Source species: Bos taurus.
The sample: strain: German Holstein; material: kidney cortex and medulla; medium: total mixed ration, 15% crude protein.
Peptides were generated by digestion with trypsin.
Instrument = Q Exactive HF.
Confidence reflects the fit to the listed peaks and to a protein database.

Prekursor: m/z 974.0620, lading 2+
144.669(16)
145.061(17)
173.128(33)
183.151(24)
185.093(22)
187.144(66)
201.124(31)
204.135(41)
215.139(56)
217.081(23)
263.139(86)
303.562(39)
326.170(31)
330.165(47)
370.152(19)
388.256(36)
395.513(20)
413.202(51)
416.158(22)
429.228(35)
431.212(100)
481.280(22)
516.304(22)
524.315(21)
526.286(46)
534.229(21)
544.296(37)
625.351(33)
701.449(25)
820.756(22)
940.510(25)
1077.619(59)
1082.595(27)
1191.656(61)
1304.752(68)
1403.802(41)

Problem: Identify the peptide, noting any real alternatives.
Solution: TITDIVLNGTAFVTLAIGK
Reliability: high, 98%
Other candidates: none found

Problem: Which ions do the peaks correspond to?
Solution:
m/z 173.128: internal VT-CO
m/z 187.144: a2
m/z 201.124: internal VT
m/z 204.135: y2
m/z 215.139: b2
m/z 217.081: internal TD
m/z 330.165: internal ITD
m/z 388.256: y4
m/z 413.202: b4-H2O
m/z 431.212: b4
m/z 516.304: a5
m/z 526.286: b5-H2O
m/z 544.296: b5
m/z 625.351: b6-H2O
m/z 701.449: y7
m/z 1077.619: y11
m/z 1191.656: y12
m/z 1304.752: y13
m/z 1403.802: y14

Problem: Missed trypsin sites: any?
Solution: Count: 0.

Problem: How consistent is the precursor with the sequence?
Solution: That is an error of +0.3 ppm, since the calculated m/z is 974.0617.

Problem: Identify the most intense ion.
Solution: The ion b4 gives the peak at m/z 431.212; it corresponds to the first 4 residues (TITD), charge 1+.